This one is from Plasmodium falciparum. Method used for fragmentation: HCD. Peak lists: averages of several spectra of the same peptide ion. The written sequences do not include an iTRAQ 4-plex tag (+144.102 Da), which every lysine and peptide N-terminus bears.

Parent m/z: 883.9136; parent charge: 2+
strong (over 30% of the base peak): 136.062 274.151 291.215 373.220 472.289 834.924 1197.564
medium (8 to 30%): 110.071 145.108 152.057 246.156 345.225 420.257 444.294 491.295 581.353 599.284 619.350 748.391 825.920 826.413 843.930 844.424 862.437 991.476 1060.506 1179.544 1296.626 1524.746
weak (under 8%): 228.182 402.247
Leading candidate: EVVHS[+79.9663]ENEQAEK
Posterior probability: 99%
Modifications: phosphorylation on S5 | Matched intensity: 74% | Backbone bonds with an ion: 10 of 11 | Order taken from the database: H4-S5
Peak annotations: 110.071 is imm H | 145.108 is intact tag | 246.156 is a1 | 274.151 is b1 | 291.215 is y1 | 345.225 is a2 | 373.220 is b2 | 402.247 is y2-18 | 420.257 is y2 | 444.294 is a3 | 472.289 is b3 | 491.295 is y3 | 599.284 is y9-98^2 | 619.350 is y4 | 748.391 is y5 | 834.924 is p-98^2 | 844.424 is y6-18 | 862.437 is y6 | 991.476 is y7 | 1060.506 is y8-98 | 1197.564 is y9-98 | 1296.626 is y10-98